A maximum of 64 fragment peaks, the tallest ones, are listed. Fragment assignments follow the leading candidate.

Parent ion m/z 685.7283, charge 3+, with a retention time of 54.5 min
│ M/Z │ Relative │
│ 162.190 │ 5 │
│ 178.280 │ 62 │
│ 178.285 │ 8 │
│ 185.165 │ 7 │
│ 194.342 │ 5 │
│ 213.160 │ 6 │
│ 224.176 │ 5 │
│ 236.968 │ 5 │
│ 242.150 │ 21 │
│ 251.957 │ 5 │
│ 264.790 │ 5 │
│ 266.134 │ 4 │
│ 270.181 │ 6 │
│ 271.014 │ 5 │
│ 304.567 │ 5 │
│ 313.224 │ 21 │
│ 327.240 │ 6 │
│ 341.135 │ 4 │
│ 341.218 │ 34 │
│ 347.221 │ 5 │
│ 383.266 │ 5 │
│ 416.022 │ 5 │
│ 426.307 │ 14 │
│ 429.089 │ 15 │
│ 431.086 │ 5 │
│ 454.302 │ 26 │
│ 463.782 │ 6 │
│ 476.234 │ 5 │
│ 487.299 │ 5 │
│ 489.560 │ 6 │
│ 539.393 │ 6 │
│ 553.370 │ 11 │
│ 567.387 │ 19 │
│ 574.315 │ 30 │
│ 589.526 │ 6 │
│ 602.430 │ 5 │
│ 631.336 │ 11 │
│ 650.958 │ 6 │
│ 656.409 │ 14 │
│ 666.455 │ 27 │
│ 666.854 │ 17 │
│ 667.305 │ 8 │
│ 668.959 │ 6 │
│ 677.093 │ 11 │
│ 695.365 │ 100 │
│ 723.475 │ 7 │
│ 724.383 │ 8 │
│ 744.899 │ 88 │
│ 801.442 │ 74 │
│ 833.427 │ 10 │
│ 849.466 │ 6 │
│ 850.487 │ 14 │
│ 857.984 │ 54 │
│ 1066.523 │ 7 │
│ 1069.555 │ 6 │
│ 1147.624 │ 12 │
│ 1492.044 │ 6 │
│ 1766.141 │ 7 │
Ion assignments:
- y6, 656.409
- y8, 850.487
- y11, 1147.624
- y11²⁺, 574.315
- y12²⁺, 631.336
- y13²⁺, 666.854
- y14²⁺, 695.365
- y15²⁺, 744.899
- y16²⁺, 801.442
- y17²⁺, 857.984
- b3, 242.150
- b4, 341.218
- b5, 454.302
- b6, 567.387
- b7, 666.455
- b8, 723.475
- y17-NH3²⁺, 849.466
- a4, 313.224
- a5, 426.307
- a6, 539.393
- int(LV-CO), 185.165
- int(LV), 213.160
- int(GLV), 270.181
- int(GLVI), 383.266
Potential peptides: {"AGLVIIVGANPAEGHPVLATR": 0.99}
Monoisotopic mass: 2054.1637 Da
Precursor mass error: -0.3 ppm
Explained intensity: 69%
Bond coverage: 10 of 20
Protein match: Putative formate dehydrogenase YrhE (yrhE, Q795Y4)
Protein's organism: Bacillus subtilis
Residues whose order the peaks leave open: A1-L3, P11-E13, G14-H15, P16-R21

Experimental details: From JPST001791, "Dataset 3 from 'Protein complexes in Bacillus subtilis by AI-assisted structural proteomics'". The sample originates from Bacillus subtilis subsp. subtilis str. 168. Experimental condition: strain: 168; material: cells, soluble proteome; treatment: in-cell crosslinking with DSSO; extract: crosslinked peptides enriched by cation exchange and size exclusion chromatography. Digestion of the proteins employed trypsin. Tandem mass spectra were obtained on Orbitrap Fusion Lumos.